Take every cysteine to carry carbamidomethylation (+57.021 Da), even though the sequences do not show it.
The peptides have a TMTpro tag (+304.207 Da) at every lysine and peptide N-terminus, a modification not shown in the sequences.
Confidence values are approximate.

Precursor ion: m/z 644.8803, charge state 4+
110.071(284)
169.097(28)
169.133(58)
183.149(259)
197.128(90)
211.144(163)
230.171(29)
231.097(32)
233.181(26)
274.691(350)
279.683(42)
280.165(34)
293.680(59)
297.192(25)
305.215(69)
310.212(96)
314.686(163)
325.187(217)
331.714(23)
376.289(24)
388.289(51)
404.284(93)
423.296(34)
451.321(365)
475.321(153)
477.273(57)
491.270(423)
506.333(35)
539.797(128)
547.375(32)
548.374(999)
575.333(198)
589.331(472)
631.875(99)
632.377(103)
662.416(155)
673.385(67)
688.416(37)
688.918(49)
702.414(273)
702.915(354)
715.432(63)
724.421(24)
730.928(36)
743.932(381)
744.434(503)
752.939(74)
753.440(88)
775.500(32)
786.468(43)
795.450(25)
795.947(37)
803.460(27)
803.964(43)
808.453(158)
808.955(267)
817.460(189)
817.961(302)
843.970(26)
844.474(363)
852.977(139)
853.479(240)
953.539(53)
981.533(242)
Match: VAPEEHPILLTEAPLNPK - 0.99
Elemental formula: C106[13C]14H196N24[15N]4O33
Monoisotopic mass: 2575.4871 Da
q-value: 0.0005
Neutral mass: 2575.492 Da
What each peak is: 110.071 imm. H, 169.097 int. AP, 183.149 int. PI-CO, 211.144 int. PI, 231.097 int. TE, 274.691 y2 2+, 305.215 intact tag, 325.187 int. PLN, 331.714 y3 2+, 376.289 a1, 404.284 b1, 451.321 y1, 475.321 b2, 548.374 y2, 589.331 b8 2+, 662.416 y3, 702.414 b10 2+, 702.915 b10 2+ isotope, 743.932 b11-H2O 2+, 744.434 b11-H2O 2+ isotope, 752.939 b11 2+, 753.440 b11 2+ isotope, 775.500 y4, 808.453 b12-H2O 2+, 808.955 b12-H2O 2+ isotope, 817.460 b12 2+, 817.961 b12 2+ isotope, 843.970 b13-H2O 2+, 852.977 b13 2+, 853.479 b13 2+ isotope

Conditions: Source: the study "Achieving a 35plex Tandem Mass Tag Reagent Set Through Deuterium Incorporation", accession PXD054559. Sample species: Homo sapiens. The sample: material: cells. Protease used: trypsin. Fragmentation: HCD.